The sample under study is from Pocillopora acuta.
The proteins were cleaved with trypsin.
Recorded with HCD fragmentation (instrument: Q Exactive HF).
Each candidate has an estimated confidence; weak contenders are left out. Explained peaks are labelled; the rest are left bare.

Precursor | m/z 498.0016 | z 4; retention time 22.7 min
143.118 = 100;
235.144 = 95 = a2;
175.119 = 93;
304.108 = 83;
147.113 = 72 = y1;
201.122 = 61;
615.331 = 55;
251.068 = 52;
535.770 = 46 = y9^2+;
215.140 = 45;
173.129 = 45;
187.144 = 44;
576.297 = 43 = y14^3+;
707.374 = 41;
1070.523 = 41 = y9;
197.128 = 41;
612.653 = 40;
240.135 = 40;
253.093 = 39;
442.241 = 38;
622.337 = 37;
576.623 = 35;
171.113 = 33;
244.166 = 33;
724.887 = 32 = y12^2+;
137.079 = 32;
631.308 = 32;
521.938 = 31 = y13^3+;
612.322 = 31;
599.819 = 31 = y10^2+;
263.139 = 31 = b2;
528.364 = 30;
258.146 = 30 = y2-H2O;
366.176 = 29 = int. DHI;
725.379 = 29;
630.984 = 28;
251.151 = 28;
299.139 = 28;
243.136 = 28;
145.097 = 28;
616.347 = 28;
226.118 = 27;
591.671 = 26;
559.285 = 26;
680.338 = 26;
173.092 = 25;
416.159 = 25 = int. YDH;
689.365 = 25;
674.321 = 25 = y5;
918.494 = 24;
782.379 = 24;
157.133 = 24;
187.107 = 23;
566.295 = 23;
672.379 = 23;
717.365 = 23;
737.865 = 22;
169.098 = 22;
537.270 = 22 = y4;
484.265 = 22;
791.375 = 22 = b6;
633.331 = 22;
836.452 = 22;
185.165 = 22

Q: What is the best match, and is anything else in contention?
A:
1) VYYDHIKPGLEHNFEK | 99%

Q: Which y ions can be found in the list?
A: y1, y4, y5, y9, y10, y12, y13 and y14.

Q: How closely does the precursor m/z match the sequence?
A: With a calculated m/z of 498.0021, the error comes to -1.0 ppm.